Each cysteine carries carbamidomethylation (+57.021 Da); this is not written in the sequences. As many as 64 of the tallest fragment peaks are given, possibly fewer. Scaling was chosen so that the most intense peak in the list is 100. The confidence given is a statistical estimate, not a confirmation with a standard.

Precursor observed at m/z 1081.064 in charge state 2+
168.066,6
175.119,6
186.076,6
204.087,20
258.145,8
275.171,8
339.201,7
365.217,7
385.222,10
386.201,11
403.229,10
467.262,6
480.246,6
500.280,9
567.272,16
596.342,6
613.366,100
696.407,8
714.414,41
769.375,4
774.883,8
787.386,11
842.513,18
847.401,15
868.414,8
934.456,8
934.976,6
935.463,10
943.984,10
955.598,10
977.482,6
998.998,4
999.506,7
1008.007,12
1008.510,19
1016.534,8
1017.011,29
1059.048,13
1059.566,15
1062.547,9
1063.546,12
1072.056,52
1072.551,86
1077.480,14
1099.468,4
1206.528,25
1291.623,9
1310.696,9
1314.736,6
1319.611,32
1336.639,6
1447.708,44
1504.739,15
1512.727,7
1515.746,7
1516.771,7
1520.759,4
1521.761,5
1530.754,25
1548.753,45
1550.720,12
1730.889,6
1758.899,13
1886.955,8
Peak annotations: 275.171 is y2+ | 403.229 is y3+ | 613.366 is y5+ | 714.414 is y6+ | 842.513 is y7+ | 955.598 is y8+ | 1314.736 is y11+ | 500.280 is b4+ | 847.401 is b7+ | 1077.480 is b9+ | 1206.528 is b10+ | 1319.611 is b11+ | 1447.708 is b12+ | 1548.753 is b13+ | 774.883 is b13++ | 1758.899 is b15+ | 1886.955 is b16+ | 943.984 is b16++ | 1008.007 is b17++ | 258.145 is y2-NH3+ | 385.222 is y3-H2O+ | 386.201 is y3-NH3+ | 596.342 is y5-NH3+ | 696.407 is y6-H2O+ | 1530.754 is b13-H2O+ | 934.976 is b16-H2O++ | 935.463 is b16-NH3++ | 998.998 is b17-H2O++ | 999.506 is b17-NH3++ | 1291.623 is a11+ | 1520.759 is a13+ | 1730.889 is a15+ | 1072.056 is precursor-H2O++ | 1072.551 is precursor-NH3++ | 339.201 is PLQ internal | 467.262 is PLQQ internal | 1008.510 is b17++ M+1 | 1521.761 is a13+ M+1
Top candidate: IRTEMSETEEIKTPLQQK
Confidence: confident, 99%
Modifications: none
Calculated monoisotopic mass: 2160.1096 Da
Explained intensity: 74%
Bond coverage: 10 of 17
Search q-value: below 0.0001
Species: Nasonia vitripennis
Neutral mass: 2160.113 Da

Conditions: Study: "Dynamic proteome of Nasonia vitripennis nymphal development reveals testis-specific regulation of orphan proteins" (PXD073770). Organism(s): Nasonia vitripennis. Enzyme: trypsin. Measurements were performed with Q Exactive HF as the instrument.